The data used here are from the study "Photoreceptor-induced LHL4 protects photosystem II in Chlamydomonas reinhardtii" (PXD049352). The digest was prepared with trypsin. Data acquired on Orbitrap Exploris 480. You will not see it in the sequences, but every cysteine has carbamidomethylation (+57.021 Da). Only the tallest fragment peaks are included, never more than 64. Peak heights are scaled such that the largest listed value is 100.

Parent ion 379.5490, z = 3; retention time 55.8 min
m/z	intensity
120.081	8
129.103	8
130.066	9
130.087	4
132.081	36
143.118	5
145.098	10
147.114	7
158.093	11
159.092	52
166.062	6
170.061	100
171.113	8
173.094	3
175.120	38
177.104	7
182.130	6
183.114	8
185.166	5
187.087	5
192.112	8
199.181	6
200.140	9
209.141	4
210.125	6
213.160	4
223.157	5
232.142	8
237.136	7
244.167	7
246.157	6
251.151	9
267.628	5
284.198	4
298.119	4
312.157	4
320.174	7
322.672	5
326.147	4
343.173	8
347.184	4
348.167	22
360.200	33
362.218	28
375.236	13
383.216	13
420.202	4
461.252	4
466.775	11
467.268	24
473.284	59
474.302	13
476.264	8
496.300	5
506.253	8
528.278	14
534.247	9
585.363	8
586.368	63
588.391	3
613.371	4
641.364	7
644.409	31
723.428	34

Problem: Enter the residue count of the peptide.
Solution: 9 residues.

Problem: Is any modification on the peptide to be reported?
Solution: No.

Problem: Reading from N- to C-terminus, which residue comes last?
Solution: R, arginine.

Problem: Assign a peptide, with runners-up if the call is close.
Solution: WQVHLIQGR, 99%

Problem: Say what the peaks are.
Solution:
* 586.368 = y5+
* 473.284 = y4+
* 159.092 = imm(W)
* 175.120 = y1+
* 723.428 = y6+
* 360.200 = y3+
* 362.218 = y6++
* 467.268 = y8-NH3++
* 158.093 = y1-NH3+
* 534.247 = b4-NH3+
* 251.151 = internal HL
* 343.173 = y3-NH3+
* 232.142 = y2+
* 237.136 = internal VH
* 223.157 = internal HL-CO
* 267.628 = b4-NH3++
* 209.141 = internal VH-CO
* 298.119 = b2-NH3+

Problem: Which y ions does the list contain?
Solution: y1, y2, y3, y4, y5 and y6.